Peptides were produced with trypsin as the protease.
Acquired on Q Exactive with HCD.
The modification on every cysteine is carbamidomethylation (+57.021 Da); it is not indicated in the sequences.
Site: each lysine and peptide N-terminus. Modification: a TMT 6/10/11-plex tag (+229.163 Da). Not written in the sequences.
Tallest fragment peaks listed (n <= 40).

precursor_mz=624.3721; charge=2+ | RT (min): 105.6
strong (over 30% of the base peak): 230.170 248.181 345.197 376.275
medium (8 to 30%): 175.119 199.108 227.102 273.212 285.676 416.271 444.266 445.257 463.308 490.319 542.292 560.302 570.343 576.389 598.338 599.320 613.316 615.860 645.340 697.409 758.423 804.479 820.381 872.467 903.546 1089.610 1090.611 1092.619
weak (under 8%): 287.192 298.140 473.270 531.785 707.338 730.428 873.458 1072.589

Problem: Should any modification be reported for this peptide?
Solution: No, there is none to report.

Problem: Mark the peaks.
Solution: [(230.170, "cleaved tag"), (345.197, "b1"), (376.275, "y1"), (416.271, "a2"), (444.266, "b2"), (490.319, "y2"), (615.860, "parent-NH3++"), (645.340, "b4"), (730.428, "a5"), (758.423, "b5"), (804.479, "y5"), (872.467, "b6"), (903.546, "y6")]

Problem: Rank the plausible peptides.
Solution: DVSNLNK [confident, 99%]

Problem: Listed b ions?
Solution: b1, b2, b4, b5 and b6.